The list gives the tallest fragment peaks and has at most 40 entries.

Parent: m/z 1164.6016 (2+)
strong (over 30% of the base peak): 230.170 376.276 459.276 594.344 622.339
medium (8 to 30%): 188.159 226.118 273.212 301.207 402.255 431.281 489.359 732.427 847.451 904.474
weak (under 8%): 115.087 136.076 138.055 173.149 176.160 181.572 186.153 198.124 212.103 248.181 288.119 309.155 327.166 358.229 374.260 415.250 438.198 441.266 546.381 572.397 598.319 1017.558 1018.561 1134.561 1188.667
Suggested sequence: [TMT6plex]-ATGYPQTEGLLGDC[Carbamidomethyl]M[Oxidation]LK[TMT6plex]
Probability: 0.99
Next best: none
Modified residues: a TMT 6/10/11-plex tag on the N-terminus, carbamidomethylation on C14, oxidation on M15 and a TMT 6/10/11-plex tag on K17 | Calculated mass: 2327.1907 Da | Precursor mass error: -0.9 ppm | Explained intensity: 84% | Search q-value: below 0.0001 | From protein: Endophilin-A3 (Sh3gl3, Q62421) | Neutral mass: 2327.189 Da | Order not fixed by the main ion series: P5-Q6, T7-G9, L10-M15
What each peak is: intact tag = 230.170, b(3) = 459.276, a(4) = 594.344, y(1) = 376.276, b(4) = 622.339, b(1) = 301.207, a(1) = 273.212, b(2) = 402.255, int PQ = 226.118, y(4)-CH4SO = 732.427, y(2) = 489.359, y(6)-CH4SO = 904.474, b(6) = 847.451, a(3) = 431.281, a(2) = 374.260, imm(Y) = 136.076, y(3)-CH4SO = 572.397, int PQT = 327.166, b(3)-H2O = 441.266, b(9) = 1134.561, int PQT-H2O = 309.155, y(7)-CH4SO isotope = 1018.561, int TEG = 288.119, y(7)-CH4SO = 1017.558, int PQ-CO = 198.124

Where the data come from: Taxon: Mus musculus. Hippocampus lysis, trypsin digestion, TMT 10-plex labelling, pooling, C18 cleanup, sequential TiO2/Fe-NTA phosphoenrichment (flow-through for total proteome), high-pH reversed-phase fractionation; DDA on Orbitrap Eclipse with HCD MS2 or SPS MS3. Experimental condition: strain: C57BL/6J background; material: hippocampus; time: postnatal day 20; extract: total proteome (phospho-enrichment flow-through), high-pH reversed-phase fraction; tmt mix: 5 control and 5 Ndr1/2 double knockout hippocampi; fraction: high-pH fraction 4. Peptides were generated by digestion with trypsin. Mass spectrometer Orbitrap Eclipse, fragmentation HCD.